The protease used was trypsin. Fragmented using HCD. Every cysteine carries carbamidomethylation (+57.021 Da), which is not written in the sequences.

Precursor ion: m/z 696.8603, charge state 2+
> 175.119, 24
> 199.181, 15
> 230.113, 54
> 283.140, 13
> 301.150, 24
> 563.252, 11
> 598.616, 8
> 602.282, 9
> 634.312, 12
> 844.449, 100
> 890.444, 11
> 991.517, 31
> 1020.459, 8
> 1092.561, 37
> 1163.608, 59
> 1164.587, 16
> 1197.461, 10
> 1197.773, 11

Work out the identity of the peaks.
- 175.12: y1
- 634.31: y6
- 844.45: y8
- 991.52: y9
- 1092.56: y10
- 1163.61: y11
- 230.11: b2
- 301.15: b3
- 283.14: b3-H2O

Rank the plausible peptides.
TQATFPISSLGDR (99%)

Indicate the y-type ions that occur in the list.
y1, y6, y8, y9, y10 and y11.